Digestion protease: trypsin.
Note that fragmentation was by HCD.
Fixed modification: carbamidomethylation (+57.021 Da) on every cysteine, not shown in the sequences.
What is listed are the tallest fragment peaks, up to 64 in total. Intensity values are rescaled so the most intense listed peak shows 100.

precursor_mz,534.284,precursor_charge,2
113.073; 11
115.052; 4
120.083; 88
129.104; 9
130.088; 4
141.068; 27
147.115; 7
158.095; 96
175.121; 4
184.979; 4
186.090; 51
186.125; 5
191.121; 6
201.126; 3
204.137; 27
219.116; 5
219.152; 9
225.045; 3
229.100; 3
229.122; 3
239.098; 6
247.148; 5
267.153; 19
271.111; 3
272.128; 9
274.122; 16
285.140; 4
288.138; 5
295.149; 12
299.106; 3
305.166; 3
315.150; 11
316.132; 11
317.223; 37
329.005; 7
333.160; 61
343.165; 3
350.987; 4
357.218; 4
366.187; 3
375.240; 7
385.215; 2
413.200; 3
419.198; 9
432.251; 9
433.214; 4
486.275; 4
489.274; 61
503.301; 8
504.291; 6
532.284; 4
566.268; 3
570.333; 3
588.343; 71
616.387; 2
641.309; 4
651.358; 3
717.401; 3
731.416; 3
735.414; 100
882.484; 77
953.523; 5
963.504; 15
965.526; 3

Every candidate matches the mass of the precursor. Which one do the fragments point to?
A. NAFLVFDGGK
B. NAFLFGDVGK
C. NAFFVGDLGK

C, which is NAFFVGDLGK. Matching b and y ions: 7 for A, 7 for B and 11 for C.

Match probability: 99%
What each peak is:
* 120.083 = Imm-F
* 129.104 = y1-H2O
* 130.088 = y1-NH3
* 147.115 = y1
* 158.095 = a2
* 186.090 = b2
* 186.125 = y2-H2O
* 191.121 = int AF-CO
* 201.126 = int DL-CO
* 204.137 = y2
* 219.116 = int AF
* 219.152 = int FV-CO
* 229.122 = int DL
* 247.148 = int FV
* 267.153 = int FF-CO
* 272.128 = int VGD
* 295.149 = int FF
* 305.166 = a3
* 315.150 = b3-H2O
* 316.132 = b3-NH3
* 317.223 = y3
* 333.160 = b3
* 343.165 = int GDLG
* 366.187 = int AFF
* 385.215 = int VGDL
* 419.198 = int FVGD
* 432.251 = y4
* 489.274 = y5
* 570.333 = y6-H2O
* 588.343 = y6
* 717.401 = y7-H2O
* 735.414 = y7
* 882.484 = y8
* 953.523 = y9